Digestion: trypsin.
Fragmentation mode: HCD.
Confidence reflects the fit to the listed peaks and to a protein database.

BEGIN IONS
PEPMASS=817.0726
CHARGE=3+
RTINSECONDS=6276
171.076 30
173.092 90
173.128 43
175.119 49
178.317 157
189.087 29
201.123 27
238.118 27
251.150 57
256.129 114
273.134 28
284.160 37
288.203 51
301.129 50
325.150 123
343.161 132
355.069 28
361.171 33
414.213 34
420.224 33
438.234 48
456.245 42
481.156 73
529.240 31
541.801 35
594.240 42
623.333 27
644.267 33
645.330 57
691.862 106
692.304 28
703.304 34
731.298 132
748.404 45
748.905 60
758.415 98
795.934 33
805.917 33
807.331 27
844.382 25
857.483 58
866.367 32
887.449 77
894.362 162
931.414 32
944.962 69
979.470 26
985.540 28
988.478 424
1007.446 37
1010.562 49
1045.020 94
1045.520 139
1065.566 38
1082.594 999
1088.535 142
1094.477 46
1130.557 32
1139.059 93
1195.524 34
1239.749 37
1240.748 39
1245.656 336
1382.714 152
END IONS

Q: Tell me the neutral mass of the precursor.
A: The calculation (m/z − 1.00728) × 3 returns 2448.196 Da.

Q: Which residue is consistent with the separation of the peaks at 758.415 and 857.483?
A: The spacing comes out at 99.068. That corresponds to valine (V), residue mass 99.068.

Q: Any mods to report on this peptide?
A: No modification to report.

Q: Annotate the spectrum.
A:
ion	m/z
y1 +R	175.119
y2 +L	288.203
y5 +NNE	645.330
y6 +L	758.415
y7 +V	857.483
y8 +Q	985.540
y9 +P	1082.594
y9(2+)	541.801
y10 +Y	1245.656
y10(2+)	623.333
y11 +H	1382.714
y11(2+)	691.862
y12(2+) +I	748.404
y13(2+) +D	805.917
y14(2+) +Y	887.449
y15(2+) +D	944.962
y16(2+) +S	988.478
y17(2+) +I	1045.020
y18(2+) +S	1088.535
y19(2+) +T	1139.059
b2 +AT	173.092
b4 +TS	361.171
y9-NH3	1065.566
y16-H2O(2+)	979.470
b3-H2O	256.129
b4-H2O	343.161
b5-H2O	456.245
int(TS-H2O)	171.076
int(SI-CO)	173.128
int(TS)	189.087
int(SI)	201.123
int(IH)	251.150
int(HY-CO)	273.134
int(HY)	301.129
int(IHY)	414.213
int(SDYD)	481.156
int(YDIH)	529.240
y12(2+) 13C	748.905
y17(2+) 13C	1045.520

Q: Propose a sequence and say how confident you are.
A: ATTSISDYDIHYPQVLNNELR [99%]

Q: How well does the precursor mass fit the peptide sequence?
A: The error is +1.6 ppm relative to the theoretical m/z of 817.0713.

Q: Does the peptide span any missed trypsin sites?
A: None present.

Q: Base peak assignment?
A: Peak at m/z 1082.594, assigned y9: the last 9 residues (PQVLNNELR), charge 1+.